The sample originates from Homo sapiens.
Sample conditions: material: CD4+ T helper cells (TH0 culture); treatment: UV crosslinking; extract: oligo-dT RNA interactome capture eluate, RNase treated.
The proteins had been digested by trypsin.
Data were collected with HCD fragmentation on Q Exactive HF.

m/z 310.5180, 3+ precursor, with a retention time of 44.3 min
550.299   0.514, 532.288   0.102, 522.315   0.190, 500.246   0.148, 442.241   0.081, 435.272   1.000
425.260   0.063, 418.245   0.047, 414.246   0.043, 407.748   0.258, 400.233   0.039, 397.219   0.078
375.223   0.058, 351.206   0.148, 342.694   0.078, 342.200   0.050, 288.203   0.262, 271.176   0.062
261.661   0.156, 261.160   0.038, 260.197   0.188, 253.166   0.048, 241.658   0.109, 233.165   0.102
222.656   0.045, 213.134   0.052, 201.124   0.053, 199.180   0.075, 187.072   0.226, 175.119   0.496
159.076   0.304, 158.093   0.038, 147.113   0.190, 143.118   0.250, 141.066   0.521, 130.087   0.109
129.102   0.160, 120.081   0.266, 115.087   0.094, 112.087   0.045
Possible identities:
- IRD[Carbamidomethyl]IDLK (confidence 20%)
- DRIGLDIK (confidence 10%)
- [Carbamidomethyl]-IRDIDLK (confidence 5%)
What each peak is under the best match: 112.087 = imm. R-NH3, 129.102 = y1-H2O, 130.087 = y1-NH3, 147.113 = y1, 253.166 = b2-NH3, 260.197 = y2, 375.223 = y3, 414.246 = a3, 442.241 = b3